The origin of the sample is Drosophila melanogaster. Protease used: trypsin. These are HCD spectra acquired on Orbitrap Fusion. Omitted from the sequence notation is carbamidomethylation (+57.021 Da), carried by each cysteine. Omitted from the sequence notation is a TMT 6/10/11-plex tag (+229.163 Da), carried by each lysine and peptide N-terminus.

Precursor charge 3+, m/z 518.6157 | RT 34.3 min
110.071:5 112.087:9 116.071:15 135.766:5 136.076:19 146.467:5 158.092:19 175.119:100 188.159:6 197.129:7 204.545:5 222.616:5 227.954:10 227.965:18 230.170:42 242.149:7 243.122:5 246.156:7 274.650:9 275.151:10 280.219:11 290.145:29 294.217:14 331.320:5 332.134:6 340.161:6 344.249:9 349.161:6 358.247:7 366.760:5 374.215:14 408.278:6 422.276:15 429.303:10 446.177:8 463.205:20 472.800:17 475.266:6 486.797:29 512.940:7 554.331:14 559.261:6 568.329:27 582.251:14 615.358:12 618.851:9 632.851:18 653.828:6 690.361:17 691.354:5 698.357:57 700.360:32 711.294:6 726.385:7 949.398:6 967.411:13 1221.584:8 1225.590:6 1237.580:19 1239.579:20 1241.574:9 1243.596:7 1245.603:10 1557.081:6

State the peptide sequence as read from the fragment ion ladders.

A precursor at m/z 518.6157 with charge 3+ means a neutral mass of 1552.825 Da.

y fragments, read from the C-terminus, starting with one water and one proton (19.018):
y1 175.119: +156.101 = R
y2 290.145: +115.026 = D
y4 582.251: +292.106 = a gap that could be E + Y
y5 711.294: +129.043 = E
y7 967.411: +256.117 = maybe Q + Q
MH+ exceeds the last y ion by 586.42, corresponding to K(+229.16) with the terminal +229.16

The steps fix K{256.117}E{292.106}DR, where a mass stands for residues that they leave open.

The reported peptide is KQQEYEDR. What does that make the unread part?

The gap of 256.117 is QQ, calculated 256.117.
The gap of 292.106 is YE, calculated 292.106.
Total: 1552.825 Da calculated, 1552.825 Da from the precursor.

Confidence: 0.99
Fragment annotation: 112.087 (immonium R-NH3); 136.076 (immonium Y); 158.092 (y1-NH3); 175.119 (y1); 230.170 (tag ion); 290.145 (y2); 294.217 (b1++); 358.247 (b2++); 422.276 (b3++); 486.797 (b4++); 512.940 (precursor-NH3+++); 568.329 (b5++); 582.251 (y4); 632.851 (b6++); 690.361 (b7++); 711.294 (y5); 949.398 (y7-H2O); 967.411 (y7)